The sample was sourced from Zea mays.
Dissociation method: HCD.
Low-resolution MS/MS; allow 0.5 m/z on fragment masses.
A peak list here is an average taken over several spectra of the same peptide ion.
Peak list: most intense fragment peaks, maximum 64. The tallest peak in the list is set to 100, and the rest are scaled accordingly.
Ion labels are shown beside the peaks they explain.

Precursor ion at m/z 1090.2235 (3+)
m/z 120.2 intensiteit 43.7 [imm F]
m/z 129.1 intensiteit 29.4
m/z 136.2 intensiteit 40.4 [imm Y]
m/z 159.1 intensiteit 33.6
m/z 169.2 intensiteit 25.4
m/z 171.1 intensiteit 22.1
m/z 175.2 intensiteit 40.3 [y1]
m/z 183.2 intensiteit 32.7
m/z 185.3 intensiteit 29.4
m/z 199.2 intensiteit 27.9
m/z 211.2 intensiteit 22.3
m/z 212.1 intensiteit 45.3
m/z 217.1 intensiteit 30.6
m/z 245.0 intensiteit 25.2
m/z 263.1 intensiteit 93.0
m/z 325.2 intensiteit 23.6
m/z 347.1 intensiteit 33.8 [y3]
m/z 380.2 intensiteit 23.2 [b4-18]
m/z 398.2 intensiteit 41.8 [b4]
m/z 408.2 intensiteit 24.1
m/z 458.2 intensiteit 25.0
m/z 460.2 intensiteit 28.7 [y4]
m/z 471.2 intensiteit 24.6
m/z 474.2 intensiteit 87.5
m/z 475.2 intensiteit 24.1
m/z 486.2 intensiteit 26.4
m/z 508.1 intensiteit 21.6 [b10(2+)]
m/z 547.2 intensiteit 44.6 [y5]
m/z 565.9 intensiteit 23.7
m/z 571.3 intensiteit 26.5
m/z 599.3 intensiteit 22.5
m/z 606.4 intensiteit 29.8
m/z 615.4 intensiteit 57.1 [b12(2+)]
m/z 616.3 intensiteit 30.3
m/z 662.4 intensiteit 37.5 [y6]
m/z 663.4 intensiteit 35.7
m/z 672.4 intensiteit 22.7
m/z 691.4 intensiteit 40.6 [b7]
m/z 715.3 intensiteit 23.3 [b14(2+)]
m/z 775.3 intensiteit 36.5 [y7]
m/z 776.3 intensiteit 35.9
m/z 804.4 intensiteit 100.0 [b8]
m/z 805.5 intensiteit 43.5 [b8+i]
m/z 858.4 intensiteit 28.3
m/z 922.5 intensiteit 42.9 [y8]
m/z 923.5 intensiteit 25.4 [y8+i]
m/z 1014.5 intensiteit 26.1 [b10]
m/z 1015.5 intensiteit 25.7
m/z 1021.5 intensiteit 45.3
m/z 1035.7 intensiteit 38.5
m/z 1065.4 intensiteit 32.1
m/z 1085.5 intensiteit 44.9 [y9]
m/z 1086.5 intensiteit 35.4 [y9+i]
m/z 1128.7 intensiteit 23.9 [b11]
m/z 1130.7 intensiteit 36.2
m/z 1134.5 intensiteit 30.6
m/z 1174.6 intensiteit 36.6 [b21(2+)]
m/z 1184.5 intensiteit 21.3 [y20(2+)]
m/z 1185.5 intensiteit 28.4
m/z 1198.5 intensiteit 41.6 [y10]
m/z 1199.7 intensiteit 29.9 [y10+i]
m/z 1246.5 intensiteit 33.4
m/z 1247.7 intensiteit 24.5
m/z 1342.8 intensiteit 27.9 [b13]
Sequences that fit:
* LAGRPPVLPLNTLSYSEN(deam)FLYM(ox)LDSLGDR (confidence 98%)
Modifications: deamidation on N18 and oxidation on M22; Backbone bonds with an ion: 18 of 28; Residues the ladder does not order: L1-R4, P5-V7, Y15-F19, G27-D28